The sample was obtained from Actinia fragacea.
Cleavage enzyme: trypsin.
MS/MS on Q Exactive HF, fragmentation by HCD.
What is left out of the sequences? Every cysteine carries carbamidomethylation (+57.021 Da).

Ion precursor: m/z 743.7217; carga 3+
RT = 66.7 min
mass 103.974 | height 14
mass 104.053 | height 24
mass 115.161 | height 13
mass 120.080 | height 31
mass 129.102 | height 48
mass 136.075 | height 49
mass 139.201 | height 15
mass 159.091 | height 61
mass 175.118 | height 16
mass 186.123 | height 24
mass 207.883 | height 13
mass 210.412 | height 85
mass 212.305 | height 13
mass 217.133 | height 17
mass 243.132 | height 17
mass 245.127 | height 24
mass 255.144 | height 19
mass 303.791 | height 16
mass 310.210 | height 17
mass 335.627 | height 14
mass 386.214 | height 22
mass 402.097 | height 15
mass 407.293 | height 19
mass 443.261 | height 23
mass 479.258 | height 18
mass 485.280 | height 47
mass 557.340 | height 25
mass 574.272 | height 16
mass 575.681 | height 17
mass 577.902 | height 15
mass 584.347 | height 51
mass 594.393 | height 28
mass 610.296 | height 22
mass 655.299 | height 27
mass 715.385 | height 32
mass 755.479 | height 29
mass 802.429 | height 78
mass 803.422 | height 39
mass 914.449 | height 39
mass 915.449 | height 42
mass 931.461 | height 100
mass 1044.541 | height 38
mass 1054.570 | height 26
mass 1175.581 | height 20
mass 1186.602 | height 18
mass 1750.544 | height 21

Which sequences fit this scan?
VGKPVICATQMLESMVVNPR
Reliability: firm
Other contenders: nothing close

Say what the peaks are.
y1+ +R = 175.118 | y3+ +NP = 386.214 | y4+ +V = 485.280 | y5+ +V = 584.347 | y6+ +M = 715.385 | y7+ +S = 802.429 | y8+ +E = 931.461 | y9+ +L = 1044.541 | y10+ +M = 1175.581 | b6+ = 594.393 | b10+ = 1054.570 | y2-NH3+ = 255.144 | y16-H2O++ = 915.449 | a2+ = 129.102 | int(GK) = 186.123 | int(LE) = 243.132 | int(PVI) = 310.210 | imm. M = 104.053

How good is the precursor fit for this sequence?
Theoretical m/z = 743.7233, thus error = -2.1 ppm.

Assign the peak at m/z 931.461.
Peak m/z 931.461 -> y8+: the last 8 residues (ESMVVNPR), charge 1+.